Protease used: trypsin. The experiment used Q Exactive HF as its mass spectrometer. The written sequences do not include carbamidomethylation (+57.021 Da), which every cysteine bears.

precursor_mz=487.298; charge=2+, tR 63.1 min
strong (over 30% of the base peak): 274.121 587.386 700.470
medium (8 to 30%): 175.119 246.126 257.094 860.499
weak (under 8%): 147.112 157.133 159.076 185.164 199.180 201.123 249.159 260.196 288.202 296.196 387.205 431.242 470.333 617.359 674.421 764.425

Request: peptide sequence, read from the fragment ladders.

With m/z 487.298 and charge 2+, the precursor has a neutral mass of 972.581 Da.

y fragments, read from the C-terminus, starting with one water and one proton (19.018):
y1 175.119: +156.101 = R
y2 288.202: +113.083 = L/I
y(n) 587.386: +299.184 = residues not identified by this step
y(n) 700.470: +113.084 = L/I
y(n) 860.499: +160.029 = C(+57.02)
Beyond the last y ion, up to the whole peptide (MH+): 113.09 = L/I

b series from the N-terminal end, starting value H+ (1.007):
b2 274.121: +273.114 = tentatively C(+57.02) + L/I, or S + W, order unknown
b3 387.205: +113.084 = L/I

Result: LCL{299.184}LR, incomplete where a mass is shown. L = Leu or Ile.

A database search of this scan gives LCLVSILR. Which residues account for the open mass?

299.184 Da is VSI, whose residues add up to 299.185.
The whole peptide comes to 972.579 Da, against 972.581 measured.

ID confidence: secure, 99%
Interpreted peaks: 175.119 y1, 288.202 y2, 587.386 y5, 700.470 y6, 860.499 y7, 274.121 b2, 387.205 b3, 246.126 a2, 201.123 internal-SI